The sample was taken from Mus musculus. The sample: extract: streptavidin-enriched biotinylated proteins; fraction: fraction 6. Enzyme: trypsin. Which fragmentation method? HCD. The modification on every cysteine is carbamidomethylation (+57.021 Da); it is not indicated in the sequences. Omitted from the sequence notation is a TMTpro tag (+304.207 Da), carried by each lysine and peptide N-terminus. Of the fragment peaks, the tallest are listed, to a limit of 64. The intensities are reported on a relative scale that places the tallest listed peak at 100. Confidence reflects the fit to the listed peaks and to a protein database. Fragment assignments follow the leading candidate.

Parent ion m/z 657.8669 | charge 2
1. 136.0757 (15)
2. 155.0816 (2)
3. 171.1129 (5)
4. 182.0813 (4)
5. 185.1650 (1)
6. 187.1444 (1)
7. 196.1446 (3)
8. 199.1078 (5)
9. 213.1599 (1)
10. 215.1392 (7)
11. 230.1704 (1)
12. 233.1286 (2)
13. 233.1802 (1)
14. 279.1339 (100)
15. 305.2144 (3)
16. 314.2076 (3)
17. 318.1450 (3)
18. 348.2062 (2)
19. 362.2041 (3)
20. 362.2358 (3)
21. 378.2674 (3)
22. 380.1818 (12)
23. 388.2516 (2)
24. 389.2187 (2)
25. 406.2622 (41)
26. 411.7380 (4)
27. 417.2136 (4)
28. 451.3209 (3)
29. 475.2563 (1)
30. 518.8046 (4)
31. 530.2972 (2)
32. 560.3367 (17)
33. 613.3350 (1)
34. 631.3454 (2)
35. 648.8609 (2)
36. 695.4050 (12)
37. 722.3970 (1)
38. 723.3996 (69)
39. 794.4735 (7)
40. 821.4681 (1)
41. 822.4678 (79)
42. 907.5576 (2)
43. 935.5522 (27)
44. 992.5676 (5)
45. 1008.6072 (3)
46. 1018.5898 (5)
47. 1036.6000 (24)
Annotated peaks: 182.08 y1; 279.13 y2; 380.18 y3; 406.26 b1; 560.34 b3; 723.40 b4; 822.47 b5; 935.55 b6; 1036.60 b7; 475.26 y4-H2O; 1018.59 b7-H2O; 378.27 a1; 695.41 a4; 794.47 a5; 907.56 a6; 1008.61 a7; 648.86 precursor-H2O²⁺; 155.08 int(PG); 171.11 int(TP-CO); 185.17 int(VI-CO); 187.14 int(IT-CO); 199.11 int(TP); 213.16 int(VI); 215.14 int(IT); 314.21 int(VIT); 318.15 int(PGY); 417.21 int(PGYV); 530.30 int(PGYVI); 631.35 int(PGYVIT); 136.08 imm. Y; 305.21 tag ion
Possible sequences: {"TPGYVITPY": "almost certain"}
PTMs: only the fixed ones | Monoisotopic mass: 1313.7192 Da | Mass error: +0.0 ppm | Bond coverage: 7 of 8 | Taxon: Mus musculus | Order not shown by the fragments: P2-G3